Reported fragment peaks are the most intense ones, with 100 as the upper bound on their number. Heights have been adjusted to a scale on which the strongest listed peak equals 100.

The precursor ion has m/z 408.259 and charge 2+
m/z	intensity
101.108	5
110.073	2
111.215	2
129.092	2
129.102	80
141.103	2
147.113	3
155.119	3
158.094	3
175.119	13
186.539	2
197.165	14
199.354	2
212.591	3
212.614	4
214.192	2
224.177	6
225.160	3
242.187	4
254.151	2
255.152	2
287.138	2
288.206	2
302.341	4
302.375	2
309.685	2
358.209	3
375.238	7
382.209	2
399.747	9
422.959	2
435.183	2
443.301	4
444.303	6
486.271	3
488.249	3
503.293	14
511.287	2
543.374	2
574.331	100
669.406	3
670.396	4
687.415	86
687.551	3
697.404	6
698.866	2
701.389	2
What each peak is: a1 (101.108); y1-NH3 (158.094); y1 (175.119); a2 (214.192); b2-H2O (224.177); b2-NH3 (225.160); b2 (242.187); y2 (288.206); y3-NH3 (358.209); y3 (375.238); parent-NH3++ (399.747); y4-NH3 (486.271); y4 (503.293); b5-NH3 (511.287); y5 (574.331); y6-H2O (669.406); y6 (687.415)
Call: KLAQSIR [99%]
Mods: none; Protein: C-1-tetrahydrofolate synthase, mitochondrial (MIS1, P09440); Position in protein: 42-48; Organism: Saccharomyces cerevisiae; Precursor neutral mass: 814.503 Da; Residues whose order the peaks leave open: none

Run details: Material from Saccharomyces cerevisiae was analysed. Sample conditions: material: isolated mitochondria; extract: digitonin-solubilised protein complexes, blue native gel slice; fraction: gel slice 113. Proteolytic enzyme: trypsin. Recorded on Orbitrap Exploris 480.